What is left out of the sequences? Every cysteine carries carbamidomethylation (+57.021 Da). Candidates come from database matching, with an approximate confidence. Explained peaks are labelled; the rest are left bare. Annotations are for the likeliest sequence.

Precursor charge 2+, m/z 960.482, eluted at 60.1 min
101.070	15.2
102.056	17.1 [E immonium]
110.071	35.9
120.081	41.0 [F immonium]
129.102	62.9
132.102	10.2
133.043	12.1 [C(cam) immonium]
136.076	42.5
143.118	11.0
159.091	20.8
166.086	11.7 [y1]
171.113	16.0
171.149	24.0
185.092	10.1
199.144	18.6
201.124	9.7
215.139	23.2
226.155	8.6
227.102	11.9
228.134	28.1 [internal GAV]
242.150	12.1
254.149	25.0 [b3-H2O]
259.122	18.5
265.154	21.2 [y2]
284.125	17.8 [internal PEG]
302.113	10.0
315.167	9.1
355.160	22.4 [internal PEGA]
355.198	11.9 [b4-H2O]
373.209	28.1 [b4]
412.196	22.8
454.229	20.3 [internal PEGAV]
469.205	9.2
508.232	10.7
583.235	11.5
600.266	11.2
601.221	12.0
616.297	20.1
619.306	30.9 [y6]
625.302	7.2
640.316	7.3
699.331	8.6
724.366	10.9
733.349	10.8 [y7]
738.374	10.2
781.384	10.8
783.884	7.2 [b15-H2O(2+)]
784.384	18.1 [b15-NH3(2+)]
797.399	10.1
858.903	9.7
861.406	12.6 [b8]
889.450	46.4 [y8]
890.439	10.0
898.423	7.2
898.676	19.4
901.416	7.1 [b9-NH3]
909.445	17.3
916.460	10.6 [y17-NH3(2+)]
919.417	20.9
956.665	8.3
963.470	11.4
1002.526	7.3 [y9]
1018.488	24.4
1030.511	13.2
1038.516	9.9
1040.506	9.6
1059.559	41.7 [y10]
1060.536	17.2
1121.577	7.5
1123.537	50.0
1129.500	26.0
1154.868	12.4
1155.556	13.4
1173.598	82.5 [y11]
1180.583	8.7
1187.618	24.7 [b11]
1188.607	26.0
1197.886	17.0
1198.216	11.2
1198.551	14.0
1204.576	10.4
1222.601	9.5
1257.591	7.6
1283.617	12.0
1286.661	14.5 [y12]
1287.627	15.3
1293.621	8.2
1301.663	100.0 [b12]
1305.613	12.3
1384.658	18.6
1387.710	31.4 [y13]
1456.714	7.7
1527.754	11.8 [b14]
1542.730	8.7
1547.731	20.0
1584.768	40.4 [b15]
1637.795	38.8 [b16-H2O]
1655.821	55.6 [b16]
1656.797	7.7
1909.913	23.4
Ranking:
* ASLTCTLNGLRNPEGAVF [75%]
* ASITCTLNGLRNPEGAVF [20%]
The sequence fits with Ile and with Leu.
Precursor neutral mass: 1918.949 Da

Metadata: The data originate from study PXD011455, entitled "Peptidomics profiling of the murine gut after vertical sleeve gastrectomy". The sample was prepared from Mus musculus. Recorded for this sample: extract: 80% acetonitrile supernatant, HLB solid phase extraction, reduced and alkylated peptides. Digestion: none; peptides measured without protease treatment. The data come from Q Exactive.